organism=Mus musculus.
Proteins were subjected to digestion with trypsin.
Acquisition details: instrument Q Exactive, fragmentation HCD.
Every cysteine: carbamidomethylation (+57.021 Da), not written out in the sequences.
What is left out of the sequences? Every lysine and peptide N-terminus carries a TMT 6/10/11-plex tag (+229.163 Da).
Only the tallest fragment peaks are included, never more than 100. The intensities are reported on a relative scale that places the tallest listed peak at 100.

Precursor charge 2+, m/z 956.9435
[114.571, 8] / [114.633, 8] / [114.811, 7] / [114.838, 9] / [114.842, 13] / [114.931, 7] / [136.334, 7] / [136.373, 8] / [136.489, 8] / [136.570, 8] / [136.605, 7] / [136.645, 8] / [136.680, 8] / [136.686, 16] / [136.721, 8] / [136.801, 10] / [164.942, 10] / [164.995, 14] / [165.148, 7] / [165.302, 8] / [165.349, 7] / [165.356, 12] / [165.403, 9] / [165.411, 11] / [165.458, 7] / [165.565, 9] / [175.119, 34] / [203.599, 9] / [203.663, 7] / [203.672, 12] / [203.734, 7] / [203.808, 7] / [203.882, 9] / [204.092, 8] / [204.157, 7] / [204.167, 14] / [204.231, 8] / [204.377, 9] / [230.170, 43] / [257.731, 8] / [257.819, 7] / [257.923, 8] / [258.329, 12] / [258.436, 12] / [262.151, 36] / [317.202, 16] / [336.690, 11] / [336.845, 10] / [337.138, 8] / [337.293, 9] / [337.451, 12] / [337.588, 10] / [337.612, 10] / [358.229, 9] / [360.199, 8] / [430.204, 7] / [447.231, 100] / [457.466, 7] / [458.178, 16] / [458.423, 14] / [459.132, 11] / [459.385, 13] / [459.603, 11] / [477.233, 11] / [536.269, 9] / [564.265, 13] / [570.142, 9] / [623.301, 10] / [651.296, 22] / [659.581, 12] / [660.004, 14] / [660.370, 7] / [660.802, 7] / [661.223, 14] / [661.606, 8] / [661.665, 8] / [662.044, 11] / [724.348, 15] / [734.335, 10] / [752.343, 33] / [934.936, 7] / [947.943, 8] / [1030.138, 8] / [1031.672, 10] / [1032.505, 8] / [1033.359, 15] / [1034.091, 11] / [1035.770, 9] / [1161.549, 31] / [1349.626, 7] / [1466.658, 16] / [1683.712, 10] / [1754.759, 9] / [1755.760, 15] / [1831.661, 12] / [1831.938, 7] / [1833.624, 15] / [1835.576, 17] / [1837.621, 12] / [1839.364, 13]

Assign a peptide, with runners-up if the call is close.
SCSSTPSSGATVDSGQR, confident

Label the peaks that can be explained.
175.119: y1, 360.199: y3, 447.231: y4, 1161.549: y12, 1349.626: y14, 317.202: b1, 477.233: b2, 564.265: b3, 651.296: b4, 752.343: b5, 1466.658: b13, 430.204: y4-17, 734.335: b5-18, 536.269: a3, 623.301: a4, 724.348: a5, 947.943: precursor-18^2, 230.170: tag ion

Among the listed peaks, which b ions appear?
b1, b2, b3, b4, b5 and b13.